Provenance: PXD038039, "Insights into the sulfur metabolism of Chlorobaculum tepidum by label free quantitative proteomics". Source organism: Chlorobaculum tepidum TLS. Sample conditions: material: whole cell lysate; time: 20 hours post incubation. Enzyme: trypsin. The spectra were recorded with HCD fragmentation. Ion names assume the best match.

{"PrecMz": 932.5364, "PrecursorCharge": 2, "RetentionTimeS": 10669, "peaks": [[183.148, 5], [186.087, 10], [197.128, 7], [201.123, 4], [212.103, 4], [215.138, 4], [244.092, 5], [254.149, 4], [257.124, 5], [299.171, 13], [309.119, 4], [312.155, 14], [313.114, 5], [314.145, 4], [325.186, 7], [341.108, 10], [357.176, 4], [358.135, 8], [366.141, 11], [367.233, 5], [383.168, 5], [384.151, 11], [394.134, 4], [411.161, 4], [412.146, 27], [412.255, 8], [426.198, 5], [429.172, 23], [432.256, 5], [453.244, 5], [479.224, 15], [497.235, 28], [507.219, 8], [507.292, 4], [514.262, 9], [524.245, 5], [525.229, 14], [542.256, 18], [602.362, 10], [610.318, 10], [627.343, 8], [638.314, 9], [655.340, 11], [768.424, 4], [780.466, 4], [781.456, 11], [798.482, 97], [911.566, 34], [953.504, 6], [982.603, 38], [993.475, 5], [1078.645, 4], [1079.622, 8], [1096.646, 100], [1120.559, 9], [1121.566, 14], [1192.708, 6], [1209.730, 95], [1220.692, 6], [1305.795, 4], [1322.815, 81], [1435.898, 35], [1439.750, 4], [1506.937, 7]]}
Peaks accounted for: 432.256 y4, 602.362 y6, 798.482 y8, 911.566 y9, 982.603 y10, 1096.646 y11, 1209.730 y12, 1322.815 y13, 1435.898 y14, 1506.937 y15, 244.092 b3, 358.135 b4, 429.172 b5, 542.256 b6, 655.340 b7, 768.424 b8, 953.504 b10, 780.466 y8-H2O, 781.456 y8-NH3, 1078.645 y11-H2O, 1079.622 y11-NH3, 1192.708 y12-NH3, 1305.795 y13-NH3, 341.108 b4-NH3, 411.161 b5-H2O, 412.146 b5-NH3, 524.245 b6-H2O, 525.229 b6-NH3, 638.314 b7-NH3, 514.262 a6, 627.343 a7, 186.087 int AN, 197.128 int PV, 201.123 int LS, 254.149 int PVG, 257.124 int ANA, 299.171 int NAL, 314.145 int GANA, 367.233 int LPVG, 412.255 int NALL
Match: N(deam)GANALLINALPVGLSAVR
Confidence in the match: 70%
Close rivals: another sequence or form, probability 30%
Measured neutral mass: 1863.058 Da